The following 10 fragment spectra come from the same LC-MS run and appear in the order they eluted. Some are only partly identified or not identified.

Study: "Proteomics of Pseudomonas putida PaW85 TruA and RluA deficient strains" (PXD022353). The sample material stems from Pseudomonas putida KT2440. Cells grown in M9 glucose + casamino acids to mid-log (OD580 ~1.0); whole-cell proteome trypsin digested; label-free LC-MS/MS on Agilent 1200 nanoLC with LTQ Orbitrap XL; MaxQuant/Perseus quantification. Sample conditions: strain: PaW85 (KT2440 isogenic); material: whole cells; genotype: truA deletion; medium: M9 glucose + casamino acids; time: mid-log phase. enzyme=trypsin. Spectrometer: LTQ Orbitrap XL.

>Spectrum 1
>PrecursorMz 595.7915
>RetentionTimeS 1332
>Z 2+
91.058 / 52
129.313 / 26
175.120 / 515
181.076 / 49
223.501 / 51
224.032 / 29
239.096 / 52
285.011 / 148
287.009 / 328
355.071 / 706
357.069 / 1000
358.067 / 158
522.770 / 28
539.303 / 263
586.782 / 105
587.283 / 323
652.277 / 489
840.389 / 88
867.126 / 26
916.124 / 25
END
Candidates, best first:
#1 GHREGDAGVHR - 0.90
Error: -1.4 ppm
Backbone bonds with an ion: 3 of 10
Protein match: UDP-N-acetylenolpyruvoylglucosamine reductase (murB, Q88LM5)
Matched peaks:
175.120: y1
539.303: y5
840.389: y8
652.277: b6
586.782: p-18(2+)
587.283: p-17(2+)

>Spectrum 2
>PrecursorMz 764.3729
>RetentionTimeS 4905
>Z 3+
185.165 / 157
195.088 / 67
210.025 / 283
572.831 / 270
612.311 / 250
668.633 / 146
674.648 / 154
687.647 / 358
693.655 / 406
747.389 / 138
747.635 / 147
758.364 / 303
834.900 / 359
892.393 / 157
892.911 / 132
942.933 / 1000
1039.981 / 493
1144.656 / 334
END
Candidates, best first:
#1 VIGHTDSVGSDSYNQALSERR - 0.60
#2 none of these - 0.40
Matched peaks:
612.311: y10(2+)
834.900: y15(2+)
942.933: y17(2+)
674.648: y18(3+)
1039.981: y19(2+)
693.655: y19(3+)
185.165: a2
758.364: p-18(3+)
195.088: GH internal

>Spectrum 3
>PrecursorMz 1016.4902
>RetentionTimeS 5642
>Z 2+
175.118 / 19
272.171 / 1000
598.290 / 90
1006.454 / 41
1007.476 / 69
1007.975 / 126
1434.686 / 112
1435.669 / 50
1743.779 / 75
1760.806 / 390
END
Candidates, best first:
#1 QFRTEQTDTVLDNPDPR - 0.90
Error: +0.0 ppm
Backbone bonds with an ion: 4 of 16
Protein match: N5-carboxyaminoimidazole ribonucleotide mutase (purE, Q88C47)
Matched peaks:
175.118: y1
272.171: y2
598.290: y5
1006.454: b8
1434.686: b12
1760.806: b15
1743.779: b15-17
1007.476: p-18(2+)
1007.975: p-17(2+)

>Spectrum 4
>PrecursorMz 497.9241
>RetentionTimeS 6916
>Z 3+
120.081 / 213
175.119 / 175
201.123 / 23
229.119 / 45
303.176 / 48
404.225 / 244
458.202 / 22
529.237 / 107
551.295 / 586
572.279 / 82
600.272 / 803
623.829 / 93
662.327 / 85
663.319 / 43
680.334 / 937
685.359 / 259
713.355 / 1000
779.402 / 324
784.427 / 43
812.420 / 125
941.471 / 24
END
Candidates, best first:
#1 ERGDAALVEFTQR - 0.99
Error: +1.8 ppm
Backbone bonds with an ion: 9 of 12
Protein match: Histidinol dehydrogenase (hisD, P59400)
Matched peaks:
175.119: y1
303.176: y2
404.225: y3
551.295: y4
680.334: y5
779.402: y6
458.202: b4
529.237: b5
600.272: b6
713.355: b7
812.420: b8
941.471: b9
662.327: y5-18
572.279: a6
685.359: a7
784.427: a8
201.123: VE-28 internal
229.119: VE internal
120.081: Imm-F

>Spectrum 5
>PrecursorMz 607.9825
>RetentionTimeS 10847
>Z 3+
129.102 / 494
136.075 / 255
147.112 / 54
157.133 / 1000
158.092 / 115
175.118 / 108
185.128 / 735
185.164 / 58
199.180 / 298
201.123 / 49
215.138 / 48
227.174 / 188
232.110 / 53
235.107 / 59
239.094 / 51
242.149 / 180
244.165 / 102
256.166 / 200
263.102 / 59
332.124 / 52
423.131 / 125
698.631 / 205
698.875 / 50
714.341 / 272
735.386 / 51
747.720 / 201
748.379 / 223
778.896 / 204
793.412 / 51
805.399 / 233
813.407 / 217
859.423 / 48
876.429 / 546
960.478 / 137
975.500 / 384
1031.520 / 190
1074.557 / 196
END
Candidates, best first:
#1 FDC[Carbamidomethyl]VLLVVANGMNNKK - 0.90
Error: -1.1 ppm
Backbone bonds with an ion: 7 of 15
Protein match: non-specific protein-tyrosine kinase (PP_3128, Q88I73)
Matched peaks:
147.112: y1
805.399: y7
876.429: y8
975.500: y9
1074.557: y10
263.102: b2
423.131: b3
748.379: b6
129.102: y1-18
859.423: y8-17
235.107: a2

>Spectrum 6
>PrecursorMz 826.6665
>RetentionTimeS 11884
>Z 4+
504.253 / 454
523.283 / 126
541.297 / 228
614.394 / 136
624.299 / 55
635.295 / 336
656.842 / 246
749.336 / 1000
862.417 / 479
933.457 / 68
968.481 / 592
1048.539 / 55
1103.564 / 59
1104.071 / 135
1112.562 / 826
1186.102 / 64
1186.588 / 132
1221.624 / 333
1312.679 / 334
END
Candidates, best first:
#1 ELGSFVLTHENIRVPETTAEFAINMSNQR - 0.60
#2 none of these - 0.40
Matched peaks:
504.253: y4
635.295: y5
749.336: y6
862.417: y7
933.457: y8
1112.562: b20(2+)
1186.102: b21(2+)
1221.624: b22(2+)
1103.564: b20-18(2+)
1104.071: b20-18(2+) iso1

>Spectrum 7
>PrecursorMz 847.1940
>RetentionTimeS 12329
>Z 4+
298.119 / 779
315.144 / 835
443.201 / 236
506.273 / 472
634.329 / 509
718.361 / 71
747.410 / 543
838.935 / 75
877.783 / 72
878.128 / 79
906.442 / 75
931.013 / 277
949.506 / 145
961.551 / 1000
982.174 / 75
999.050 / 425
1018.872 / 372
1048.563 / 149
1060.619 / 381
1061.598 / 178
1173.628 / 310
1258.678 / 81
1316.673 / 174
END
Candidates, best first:
#1 WQQVNVDGLSYVHGDALSIDKVTLLQPYAR - 0.90
Error: +0.1 ppm
Backbone bonds with an ion: 12 of 29
Protein match: DUF748 domain-containing protein (PP_4704, Q88DW4)
Matched peaks:
506.273: y4
634.329: y5
747.410: y6
961.551: y8
1060.619: y9
999.050: y18(2+)
1048.563: y19(2+)
1173.628: y21(2+)
1258.678: y23(2+)
877.783: y24(3+)
315.144: b2
443.201: b3
298.119: b2-17

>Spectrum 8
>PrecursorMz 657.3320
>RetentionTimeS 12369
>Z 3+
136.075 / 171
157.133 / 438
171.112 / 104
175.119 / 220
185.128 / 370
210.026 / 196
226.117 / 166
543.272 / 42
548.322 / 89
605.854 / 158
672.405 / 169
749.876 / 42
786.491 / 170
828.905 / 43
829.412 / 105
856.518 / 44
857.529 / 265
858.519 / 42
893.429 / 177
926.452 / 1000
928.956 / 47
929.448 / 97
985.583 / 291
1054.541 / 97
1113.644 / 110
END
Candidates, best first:
#1 LAESAMAELKPFFTQMR - 0.99
Error: -3.0 ppm
Backbone bonds with an ion: 8 of 16
Protein match: Glycerol-3-phosphate dehydrogenase (glpD, Q88NY0)
Matched peaks:
175.119: y1
829.412: y6
926.452: y7
1054.541: y8
749.876: y12(2+)
828.905: y14(2+)
893.429: y15(2+)
928.956: y16(2+)
185.128: b2
157.133: a2

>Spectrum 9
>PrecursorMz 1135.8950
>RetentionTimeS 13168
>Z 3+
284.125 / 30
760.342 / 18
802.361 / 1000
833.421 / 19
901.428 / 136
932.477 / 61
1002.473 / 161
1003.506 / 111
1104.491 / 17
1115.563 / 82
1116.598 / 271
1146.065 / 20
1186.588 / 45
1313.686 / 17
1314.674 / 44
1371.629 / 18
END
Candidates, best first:
#1 GLHPADELVALPADFTVESEQALTVPGC[Carbamidomethyl]QGQR - 0.90
Error: -1.1 ppm
Backbone bonds with an ion: 10 of 31
Protein match: Ribosomal RNA small subunit methyltransferase G (rsmG, P0A124)
Matched peaks:
802.361: y7
901.428: y8
1002.473: y9
1115.563: y10
1186.588: y11
1314.674: y12
833.421: b8
932.477: b9
1003.506: b10
1116.598: b11
1146.065: b22(2+)
284.125: PAD internal

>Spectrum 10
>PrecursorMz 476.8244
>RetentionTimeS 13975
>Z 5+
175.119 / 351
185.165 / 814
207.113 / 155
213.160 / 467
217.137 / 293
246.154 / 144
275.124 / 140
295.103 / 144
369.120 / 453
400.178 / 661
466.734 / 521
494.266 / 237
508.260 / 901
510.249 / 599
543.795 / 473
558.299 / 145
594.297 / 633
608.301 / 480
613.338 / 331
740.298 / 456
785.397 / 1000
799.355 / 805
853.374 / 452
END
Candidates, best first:
#1 HHTFFEMLGNFSFGDYFKR - 0.90
Error: -1.6 ppm
Backbone bonds with an ion: 7 of 18
Protein match: Alanine--tRNA ligase (alaS, Q88EI8)
Matched peaks:
175.119: y1
613.338: y4
785.397: y6
466.734: y7(2+)
510.249: y8(2+)
275.124: b2
799.355: b6
400.178: b6(2+)